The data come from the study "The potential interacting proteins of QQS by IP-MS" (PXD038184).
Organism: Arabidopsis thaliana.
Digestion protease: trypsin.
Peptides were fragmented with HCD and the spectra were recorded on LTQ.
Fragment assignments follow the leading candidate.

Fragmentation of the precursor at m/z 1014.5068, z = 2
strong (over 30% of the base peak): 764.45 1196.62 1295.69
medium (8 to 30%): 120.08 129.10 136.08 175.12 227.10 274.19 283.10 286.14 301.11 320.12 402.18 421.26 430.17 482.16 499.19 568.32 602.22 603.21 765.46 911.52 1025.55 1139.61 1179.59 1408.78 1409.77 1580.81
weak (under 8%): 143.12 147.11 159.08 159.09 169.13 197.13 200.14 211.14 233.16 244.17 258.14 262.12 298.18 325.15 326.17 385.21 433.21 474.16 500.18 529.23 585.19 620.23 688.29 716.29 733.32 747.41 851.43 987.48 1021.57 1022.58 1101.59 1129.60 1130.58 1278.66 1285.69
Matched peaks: y10 1196.62 | y11 1295.69 | y6 764.45 | immonium F 120.08 | y1 175.12 | b5-H2O 602.22 | y12 1408.78 | y3 421.26 | b3-H2O 283.10 | y4 568.32 | y7 911.52 | b3 301.11 | FD[Carbamidomethyl] internal 320.12 | y8 1025.55 | y9 1139.61 | b5-NH3 603.21 | D[Carbamidomethyl]L internal 286.14 | b4-H2O 430.17 | y10-NH3 1179.59 | y2 274.19 | D[Carbamidomethyl]L-CO internal 258.14 | FD[Carbamidomethyl]L internal 433.21 | b5 620.23 | b6 733.32 | b6-NH3 716.29 | D[Carbamidomethyl]LV internal 385.21 | a2 159.08 | PV internal 197.13 | NF internal 262.12 | PV-CO internal 169.13 | y11-NH3 1278.66
Proposed peptide: EGNFD[Carbamidomethyl]LVGNNFPVFFVR
Chance of being right: 0.75
Alternative assignments: none of these (0.25)
Measured neutral mass: 2026.999 Da